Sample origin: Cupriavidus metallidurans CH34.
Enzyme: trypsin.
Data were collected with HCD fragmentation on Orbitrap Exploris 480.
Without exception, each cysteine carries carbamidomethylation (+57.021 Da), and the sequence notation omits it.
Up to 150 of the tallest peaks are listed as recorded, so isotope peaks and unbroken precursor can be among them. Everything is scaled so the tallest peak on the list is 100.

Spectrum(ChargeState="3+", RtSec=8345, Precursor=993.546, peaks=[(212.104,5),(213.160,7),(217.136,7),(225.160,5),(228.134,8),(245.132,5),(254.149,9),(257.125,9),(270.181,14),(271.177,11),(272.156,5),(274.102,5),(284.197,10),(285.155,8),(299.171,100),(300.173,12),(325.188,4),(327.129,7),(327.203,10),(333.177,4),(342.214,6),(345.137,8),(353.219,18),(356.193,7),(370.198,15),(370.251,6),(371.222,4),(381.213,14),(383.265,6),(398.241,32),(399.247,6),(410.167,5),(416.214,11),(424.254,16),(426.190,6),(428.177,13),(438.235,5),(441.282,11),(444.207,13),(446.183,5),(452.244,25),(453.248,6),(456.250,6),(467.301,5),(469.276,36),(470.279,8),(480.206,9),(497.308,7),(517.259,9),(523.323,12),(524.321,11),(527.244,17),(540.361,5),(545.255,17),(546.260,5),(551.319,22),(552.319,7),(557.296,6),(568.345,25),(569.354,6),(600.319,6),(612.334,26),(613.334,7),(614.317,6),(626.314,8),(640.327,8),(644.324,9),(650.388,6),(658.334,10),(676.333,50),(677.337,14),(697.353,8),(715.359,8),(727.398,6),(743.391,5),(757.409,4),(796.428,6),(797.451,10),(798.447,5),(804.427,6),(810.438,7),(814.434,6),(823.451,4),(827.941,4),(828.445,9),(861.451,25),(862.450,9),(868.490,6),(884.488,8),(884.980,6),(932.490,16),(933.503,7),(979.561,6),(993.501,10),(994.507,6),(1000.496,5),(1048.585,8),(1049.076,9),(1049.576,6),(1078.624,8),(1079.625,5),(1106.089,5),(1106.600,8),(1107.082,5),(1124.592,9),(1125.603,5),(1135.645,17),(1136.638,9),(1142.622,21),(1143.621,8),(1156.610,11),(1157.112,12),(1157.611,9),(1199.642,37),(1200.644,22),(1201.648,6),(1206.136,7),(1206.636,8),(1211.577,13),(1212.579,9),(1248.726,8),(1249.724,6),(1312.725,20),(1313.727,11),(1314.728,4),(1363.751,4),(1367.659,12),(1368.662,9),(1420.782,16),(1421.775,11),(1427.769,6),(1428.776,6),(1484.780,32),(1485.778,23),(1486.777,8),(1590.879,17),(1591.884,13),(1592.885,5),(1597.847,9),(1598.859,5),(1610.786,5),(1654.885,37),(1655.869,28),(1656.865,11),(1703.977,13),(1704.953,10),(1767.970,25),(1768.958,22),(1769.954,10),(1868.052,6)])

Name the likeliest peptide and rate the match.
ANLVAVVTN[Deamidated]GTAVLGLGDIGPLAGKPVM[Oxidation]EGK - 95%

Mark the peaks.
213.160  internal LV
228.134  internal NL
270.181  internal VAV
271.177  a3
274.102  internal TN[Deamidated]G
284.197  internal LVA
299.171  b3
300.173  b3 isotope
327.203  internal NLV
333.177  y3
345.137  internal N[Deamidated]GTA
381.213  b4-NH3
383.265  internal LVAV
398.241  b4
399.247  b4 isotope
416.214  y4-CH4SO
441.282  a5
452.244  b5-NH3
453.248  b5-NH3 isotope
467.301  internal PLAGK
469.276  b5
470.279  b5 isotope
480.206  y4
551.319  b6-NH3
552.319  b6-NH3 isotope
568.345  b6
600.319  y12(2+)
612.334  y6-CH4SO
613.334  y6-CH4SO isotope
650.388  b7-NH3
676.333  y6
677.337  y6 isotope
797.451  y8-CH4SO
804.427  y7
827.941  y17(2+)
861.451  y8
862.450  y8 isotope
868.490  y9-CH4SO
884.488  y18(2+)
932.490  y9
1048.585  y22(2+)
1078.624  y11-CH4SO
1079.625  y11-CH4SO isotope
1106.089  y23(2+)
1106.600  y23(2+) isotope
1135.645  y12-CH4SO
1136.638  y12-CH4SO isotope
1142.622  y11
1143.621  y11 isotope
1156.610  y24(2+)
1157.112  y24(2+) isotope
1157.611  y24(2+) 2nd isotope
1199.642  y12
1200.644  y12 isotope
1201.648  y12 2nd isotope
1206.136  y25(2+)
1206.636  y25(2+) isotope
1248.726  y13-CH4SO
1249.724  y13-CH4SO isotope
1312.725  y13
1313.727  y13 isotope
1314.728  y13 2nd isotope
1363.751  b15-H2O
1420.782  y15-CH4SO
1421.775  y15-CH4SO isotope
1427.769  y14
1428.776  y14 isotope
1484.780  y15
1485.778  y15 isotope
1486.777  y15 2nd isotope
1590.879  y17-CH4SO
1591.884  y17-CH4SO isotope
1592.885  y17-CH4SO 2nd isotope
1597.847  y16
1598.859  y16 isotope
1654.885  y17
1703.977  y18-CH4SO
1767.970  y18

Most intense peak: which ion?
The peak at m/z 299.171 is the ion b3, which here means the first 3 residues (ANL), charge 1+.

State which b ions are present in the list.
b3, b4, b5 and b6.

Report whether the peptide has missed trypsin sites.
It has none.